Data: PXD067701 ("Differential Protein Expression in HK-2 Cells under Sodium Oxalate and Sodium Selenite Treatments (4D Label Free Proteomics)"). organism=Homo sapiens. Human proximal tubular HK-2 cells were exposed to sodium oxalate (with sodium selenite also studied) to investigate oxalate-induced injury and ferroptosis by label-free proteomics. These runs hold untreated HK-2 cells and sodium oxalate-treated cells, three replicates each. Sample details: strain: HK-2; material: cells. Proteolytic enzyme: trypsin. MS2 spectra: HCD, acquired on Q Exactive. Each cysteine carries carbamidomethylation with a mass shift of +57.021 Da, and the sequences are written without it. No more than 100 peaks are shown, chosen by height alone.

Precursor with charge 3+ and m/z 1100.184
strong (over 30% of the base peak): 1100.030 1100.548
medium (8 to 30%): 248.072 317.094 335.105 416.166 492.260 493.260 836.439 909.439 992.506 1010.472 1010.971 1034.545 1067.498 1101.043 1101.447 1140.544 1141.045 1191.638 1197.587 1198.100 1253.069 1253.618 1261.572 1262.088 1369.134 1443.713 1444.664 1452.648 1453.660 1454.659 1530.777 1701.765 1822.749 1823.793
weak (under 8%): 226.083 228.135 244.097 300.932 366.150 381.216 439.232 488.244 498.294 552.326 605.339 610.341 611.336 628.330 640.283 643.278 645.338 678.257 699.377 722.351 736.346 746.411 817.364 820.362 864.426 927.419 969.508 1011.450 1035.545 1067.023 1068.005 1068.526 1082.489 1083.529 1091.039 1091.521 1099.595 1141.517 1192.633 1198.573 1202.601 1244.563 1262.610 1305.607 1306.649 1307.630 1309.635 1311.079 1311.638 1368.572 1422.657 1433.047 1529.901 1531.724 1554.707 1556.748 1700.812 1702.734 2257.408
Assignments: int. AGV (228.14), b2 (248.07), b3-H2O (317.09), b3 (335.11), b4-H2O (416.17), y3 (439.23), y5 (699.38), y13++ (722.35), y6 (836.44), y16++ (909.44), y18++ (1010.47), y18++ isotope (1010.97), y19++ (1067.02), y20++ (1140.54), y20++ isotope (1141.05), y11 (1191.64), y11 isotope (1192.63), y21++ (1197.59), y22-NH3++ (1253.07), b11-H2O (1261.57), y12 (1306.65), y13 (1443.71)
Candidates, best first:
- SCSVEDVQNFLSDCTIHDGAAGVHFIYTR - fairly confident
Theoretical neutral mass: 3297.4819 Da
Intensity explained: 23%
Cleavages seen: 13 of 28
From protein: Heterogeneous nuclear ribonucleoprotein F (HNRNPF, P52597)
Residues: 21-49
Taxon: Homo sapiens
Observed mass: 3297.530 Da